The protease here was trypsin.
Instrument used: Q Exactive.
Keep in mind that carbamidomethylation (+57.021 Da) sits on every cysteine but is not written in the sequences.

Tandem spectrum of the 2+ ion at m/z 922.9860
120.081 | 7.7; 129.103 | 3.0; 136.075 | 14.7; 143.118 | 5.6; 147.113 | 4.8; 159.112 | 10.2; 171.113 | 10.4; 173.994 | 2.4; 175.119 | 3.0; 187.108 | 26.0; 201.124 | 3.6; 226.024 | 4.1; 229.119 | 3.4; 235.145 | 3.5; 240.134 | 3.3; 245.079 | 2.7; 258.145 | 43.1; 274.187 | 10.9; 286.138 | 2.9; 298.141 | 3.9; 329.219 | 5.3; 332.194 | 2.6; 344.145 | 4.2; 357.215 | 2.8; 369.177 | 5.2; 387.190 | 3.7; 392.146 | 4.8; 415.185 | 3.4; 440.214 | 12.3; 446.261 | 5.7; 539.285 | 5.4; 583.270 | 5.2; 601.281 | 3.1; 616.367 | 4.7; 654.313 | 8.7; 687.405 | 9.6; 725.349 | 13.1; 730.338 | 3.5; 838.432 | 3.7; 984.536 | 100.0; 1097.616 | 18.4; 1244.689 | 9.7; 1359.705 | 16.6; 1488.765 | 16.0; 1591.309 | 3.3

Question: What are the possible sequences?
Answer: SVAVEDFLPAEAAVDAIK, 99%

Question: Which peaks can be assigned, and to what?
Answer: 147.11: y1, 446.26: y4, 616.37: y6, 687.41: y7, 984.54: y10, 1097.62: y11, 1244.69: y12, 1359.71: y13, 1488.77: y14, 187.11: b2, 258.15: b3, 357.22: b4, 601.28: b6, 129.10: y1-18, 240.13: b3-18, 583.27: b6-18, 730.34: b7-18, 159.11: a2, 329.22: a4, 143.12: int VA-28, 171.11: int VA, 201.12: int VE-28, 229.12: int VE, 245.08: int ED, 286.14: int AVD, 298.14: int PAE, 344.15: int VED, 369.18: int PAEA, 392.15: int EDF, 415.19: int AVED, 440.21: int PAEAA, 539.29: int PAEAAV, 120.08: Imm-F